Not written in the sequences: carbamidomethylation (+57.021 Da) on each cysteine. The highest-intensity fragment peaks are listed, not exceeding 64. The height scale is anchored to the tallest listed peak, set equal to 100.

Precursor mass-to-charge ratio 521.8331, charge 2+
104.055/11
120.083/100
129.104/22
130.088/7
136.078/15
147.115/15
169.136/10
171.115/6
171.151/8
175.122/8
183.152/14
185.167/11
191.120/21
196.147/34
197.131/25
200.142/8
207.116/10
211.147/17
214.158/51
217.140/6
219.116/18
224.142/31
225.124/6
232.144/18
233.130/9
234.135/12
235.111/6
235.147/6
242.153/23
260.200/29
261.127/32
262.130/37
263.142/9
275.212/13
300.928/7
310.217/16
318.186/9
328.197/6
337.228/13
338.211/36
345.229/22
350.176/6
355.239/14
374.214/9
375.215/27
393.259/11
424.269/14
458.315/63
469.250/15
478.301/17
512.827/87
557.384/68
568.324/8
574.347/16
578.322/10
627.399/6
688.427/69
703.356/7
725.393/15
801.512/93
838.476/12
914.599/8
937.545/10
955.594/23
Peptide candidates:
- QLLMVLLGR, almost certain, 99%
Mods: none; Chemical formula: C47H87N13O11S; Theoretical neutral mass: 1041.6369 Da; Mass error: +14.2 ppm; Matched intensity: 48%; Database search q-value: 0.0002; Precursor neutral mass: 1041.652 Da; Stretches of unproven order: none
Explained peaks: 104.06 -> immonium M | 171.12 -> int(LG) | 175.12 -> y1 | 214.16 -> a2 | 224.14 -> b2-H2O | 225.12 -> b2-NH3 | 232.14 -> y2 | 242.15 -> b2 | 337.23 -> b3-H2O | 338.21 -> b3-NH3 | 345.23 -> y3 | 355.24 -> b3 | 458.32 -> y4 | 469.25 -> b4-NH3 | 512.83 -> p-H2O++ | 557.38 -> y5 | 568.32 -> b5-NH3 | 688.43 -> y6 | 801.51 -> y7 | 914.60 -> y8

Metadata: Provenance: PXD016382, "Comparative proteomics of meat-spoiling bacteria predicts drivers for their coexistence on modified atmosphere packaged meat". The sample: material: bacterial cells; medium: meat simulation medium; time: exponential growth phase. Digested with trypsin. Acquisition details: instrument Q Exactive HF-X, fragmentation HCD.